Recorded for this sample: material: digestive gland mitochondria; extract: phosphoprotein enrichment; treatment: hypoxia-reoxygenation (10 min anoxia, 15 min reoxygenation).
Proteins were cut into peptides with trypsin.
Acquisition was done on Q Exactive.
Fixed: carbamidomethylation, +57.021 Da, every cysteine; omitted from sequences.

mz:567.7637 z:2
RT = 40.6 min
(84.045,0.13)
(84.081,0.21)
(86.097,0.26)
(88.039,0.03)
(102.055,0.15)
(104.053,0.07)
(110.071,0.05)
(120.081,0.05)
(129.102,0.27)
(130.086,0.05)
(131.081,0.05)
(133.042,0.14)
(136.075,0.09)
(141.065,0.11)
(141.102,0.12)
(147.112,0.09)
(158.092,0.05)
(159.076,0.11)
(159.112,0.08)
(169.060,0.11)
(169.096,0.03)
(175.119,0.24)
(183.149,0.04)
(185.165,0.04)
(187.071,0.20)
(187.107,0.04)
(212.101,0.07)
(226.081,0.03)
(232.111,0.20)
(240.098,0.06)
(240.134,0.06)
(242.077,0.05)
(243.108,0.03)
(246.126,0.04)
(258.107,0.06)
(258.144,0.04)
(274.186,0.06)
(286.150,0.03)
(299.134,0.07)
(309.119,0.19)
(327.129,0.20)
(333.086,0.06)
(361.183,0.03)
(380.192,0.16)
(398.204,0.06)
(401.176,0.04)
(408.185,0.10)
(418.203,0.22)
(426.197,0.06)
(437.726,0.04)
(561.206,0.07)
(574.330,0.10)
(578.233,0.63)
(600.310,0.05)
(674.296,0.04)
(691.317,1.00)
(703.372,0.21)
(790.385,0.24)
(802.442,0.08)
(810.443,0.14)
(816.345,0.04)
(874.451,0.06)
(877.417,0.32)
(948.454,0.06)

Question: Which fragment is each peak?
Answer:
691.317: y6
578.233: y5
877.417: y8
86.097: immonium L/I
790.385: y7
175.119: y1
418.203: y4
327.129: b4-H2O
187.071: b2
102.055: a1
133.042: immonium C(cam)
84.045: immonium E-H2O
169.060: b2-H2O
159.076: a2
159.112: internal SV-CO
561.206: y5-NH3
426.197: b5-H2O
258.107: b3
240.134: internal ASV-H2O
240.098: b3-H2O
948.454: y9
158.092: y1-NH3
187.107: internal SV
674.296: y6-NH3
401.176: y4-NH3
258.144: internal ASV
169.096: internal SV-H2O
286.150: y2-H2O
361.183: y3

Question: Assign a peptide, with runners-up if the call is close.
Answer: EGASVLCGGER
Chance of being right: 0.99